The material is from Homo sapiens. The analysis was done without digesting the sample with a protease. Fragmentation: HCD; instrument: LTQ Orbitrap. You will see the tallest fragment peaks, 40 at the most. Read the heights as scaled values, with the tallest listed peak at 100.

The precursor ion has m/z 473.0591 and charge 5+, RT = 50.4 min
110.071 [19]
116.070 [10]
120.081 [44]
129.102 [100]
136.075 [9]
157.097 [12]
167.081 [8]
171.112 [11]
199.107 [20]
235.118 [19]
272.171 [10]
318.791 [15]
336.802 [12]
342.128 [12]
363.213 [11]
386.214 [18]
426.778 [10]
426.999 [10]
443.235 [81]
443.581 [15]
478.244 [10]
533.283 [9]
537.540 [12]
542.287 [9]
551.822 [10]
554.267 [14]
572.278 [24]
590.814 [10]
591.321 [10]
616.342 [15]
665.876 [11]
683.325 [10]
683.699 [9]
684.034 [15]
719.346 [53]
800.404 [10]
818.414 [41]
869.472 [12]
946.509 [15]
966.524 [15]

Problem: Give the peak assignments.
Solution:
y1 +P 116.07
y2 +R 272.17
y3 +N 386.21
y4 +G 443.24
y5 +E 572.28
y6 +F 719.35
y7 +V 818.41
y8 +K 946.51
y9^2 +H 542.29
y10^2 +P 590.81
y17^3 683.70
b3^2 +KSP 157.10
b8^2 478.24
y5-H2O 554.27
y7-H2O 800.40
y9-H2O^2 533.28
b2-NH3 199.11
int PH 235.12
int PED 342.13
int PHK 363.21
immonium H 110.07
immonium F 120.08
y10^2 iso1 591.32
y17^3 iso1 684.03

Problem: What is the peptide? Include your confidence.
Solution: KSPEDLERLLPHKVFEGNRP
P(correct): 0.99
Alternatives: none in contention

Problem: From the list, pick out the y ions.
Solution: y1, y2, y3, y4, y5, y6, y7, y8, y9, y10 and y17.

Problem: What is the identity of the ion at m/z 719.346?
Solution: m/z 719.346 = y6; the last 6 residues (FEGNRP), charge 1+.